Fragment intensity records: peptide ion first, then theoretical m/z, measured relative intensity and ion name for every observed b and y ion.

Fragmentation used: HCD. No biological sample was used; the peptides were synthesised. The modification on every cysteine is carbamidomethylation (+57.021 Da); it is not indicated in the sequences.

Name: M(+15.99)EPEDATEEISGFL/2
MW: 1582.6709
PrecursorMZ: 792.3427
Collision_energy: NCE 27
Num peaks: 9
277.085 19 b2
279.170 69 y2
336.192 23 y3
689.245 23 b6
790.292 24 b7
919.335 37 b8
1048.378 100 b9
1161.462 28 b10
1305.515 33 b12

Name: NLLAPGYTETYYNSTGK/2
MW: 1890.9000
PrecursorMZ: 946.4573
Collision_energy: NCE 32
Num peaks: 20
147.113 1 y1
204.134 6 y2
228.134 76 b2
305.182 5 y3
341.218 100 b3
392.214 7 y4
412.255 12 b4
506.257 13 y5
669.320 22 y6
740.833 30 y13++
776.352 9 y14++
832.384 15 y7
933.431 19 y8
1062.474 11 y9
1163.521 17 y10
1326.585 7 y11
1383.606 13 y12
1480.659 83 y13
1551.696 18 y14
1664.780 3 y15

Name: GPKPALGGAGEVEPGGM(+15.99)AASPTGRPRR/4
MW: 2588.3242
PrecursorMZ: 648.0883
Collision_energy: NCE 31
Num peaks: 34
155.081 5 b2
175.119 11 y1
283.176 7 b3
339.700 1 b8++
375.219 2 b9++
403.730 2 b10++
451.266 3 b5
468.251 12 b11++
476.249 72 y14+++
499.286 3 y9++
517.785 3 b12++
519.263 2 y15+++
534.805 5 y10++
552.286 2 y16+++
564.350 6 b6
582.306 4 b13++
608.322 2 y11++
614.308 2 y18+++
621.372 2 b7
636.833 5 y12++
665.344 10 y13++
678.393 5 b8
713.870 100 y14++
737.375 3 y23+++
749.430 5 b9
761.372 2 b17++
769.726 5 y24+++
778.392 22 y15++
806.452 5 b10
827.926 9 y16++
832.409 2 b19++
920.958 2 y18++
935.495 18 b11
1163.605 13 b13

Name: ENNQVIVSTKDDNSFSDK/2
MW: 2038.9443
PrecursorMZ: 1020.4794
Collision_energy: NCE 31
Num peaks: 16
147.113 23 y1
349.172 20 y3
358.136 20 b3
486.194 28 b4
496.240 17 y4
585.263 44 b5
697.315 32 y6
812.342 21 y7
898.937 24 y16++
927.369 39 y8
1055.464 26 y9
1156.512 38 y10
1243.544 100 y11
1342.612 78 y12
1455.696 87 y13
1554.765 29 y14

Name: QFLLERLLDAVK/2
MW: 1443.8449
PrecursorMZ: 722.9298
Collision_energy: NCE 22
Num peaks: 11
147.113 21 y1
246.181 5 y2
317.218 100 y3
432.245 5 y4
564.824 3 b9++
600.343 21 b10++
649.877 13 b11++
814.515 3 y7
1128.641 94 b9
1199.678 8 b10
1298.747 23 b11

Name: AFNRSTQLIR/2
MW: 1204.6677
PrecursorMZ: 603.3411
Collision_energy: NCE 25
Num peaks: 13
175.119 100 y1
219.113 10 b2
401.287 6 y3
403.201 7 b7++
437.267 9 y7++
459.743 18 b8++
489.257 15 b4
494.288 8 y8++
516.285 9 b9++
717.425 34 y6
805.395 22 b7
918.479 33 b8
1031.563 76 b9

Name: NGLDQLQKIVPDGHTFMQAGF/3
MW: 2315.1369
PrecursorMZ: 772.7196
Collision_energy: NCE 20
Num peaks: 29
166.086 71 y1
172.072 5 b2
223.108 69 y2
285.156 11 b3
294.145 34 y3
449.243 30 b8++
505.785 70 b9++
528.241 4 b5
553.244 4 y5
555.319 57 b10++
604.264 38 y11++
653.798 4 y12++
689.870 4 b13++
758.399 12 b14++
769.384 9 b7
882.457 8 b16++
897.479 19 b8
947.978 24 b17++
958.988 7 y17++
1010.563 24 b9
1012.007 61 b18++
1016.501 16 y18++
1047.526 60 b19++
1073.043 4 y19++
1076.036 61 b20++
1101.554 5 y20++
1109.631 30 b10
1207.520 100 y11
1306.589 7 y12

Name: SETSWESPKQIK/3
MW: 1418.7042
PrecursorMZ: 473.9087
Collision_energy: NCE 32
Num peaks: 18
147.113 50 y1
217.082 85 b2
260.197 16 y2
307.205 11 y5++
318.130 8 b3
350.721 14 y6++
388.255 15 y3
415.243 13 y7++
508.282 52 y8++
516.350 12 y4
551.798 64 y9++
602.322 51 y10++
613.403 73 y5
666.843 4 y11++
700.435 100 y6
829.478 83 y7
1015.557 29 y8
1102.589 6 y9